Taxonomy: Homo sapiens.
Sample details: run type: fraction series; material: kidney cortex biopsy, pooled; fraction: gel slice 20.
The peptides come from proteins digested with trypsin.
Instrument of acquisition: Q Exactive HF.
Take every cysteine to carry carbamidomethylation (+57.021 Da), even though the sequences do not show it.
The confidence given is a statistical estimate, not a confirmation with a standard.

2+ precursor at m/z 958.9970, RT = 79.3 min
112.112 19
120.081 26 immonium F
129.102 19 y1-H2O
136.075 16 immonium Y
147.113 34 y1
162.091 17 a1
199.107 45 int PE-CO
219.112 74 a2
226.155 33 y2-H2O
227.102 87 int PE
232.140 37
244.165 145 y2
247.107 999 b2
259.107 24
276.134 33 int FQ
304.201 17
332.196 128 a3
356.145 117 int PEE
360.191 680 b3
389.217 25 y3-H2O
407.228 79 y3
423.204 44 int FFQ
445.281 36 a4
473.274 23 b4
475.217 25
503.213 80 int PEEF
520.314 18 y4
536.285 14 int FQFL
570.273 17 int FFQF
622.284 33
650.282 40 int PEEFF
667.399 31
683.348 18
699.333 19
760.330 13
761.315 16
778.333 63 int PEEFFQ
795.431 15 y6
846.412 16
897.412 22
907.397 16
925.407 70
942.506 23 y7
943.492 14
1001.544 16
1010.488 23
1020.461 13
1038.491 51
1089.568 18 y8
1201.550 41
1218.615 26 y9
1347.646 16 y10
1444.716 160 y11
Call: [Delta:H(2)C(2)]-YGLIPEEFFQFLYPK - strong
PTMs: an acetaldehyde adduct on the N-terminus
Precursor mass error: +1.8 ppm
Bond coverage: 12 of 14
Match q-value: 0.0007
Source protein: ATP synthase peripheral stalk subunit b, mitochondrial (ATP5PB, P24539)
Location: 56-70
Organism: Homo sapiens
Order not fixed by the main ion series: Y1-G2, Q10-F11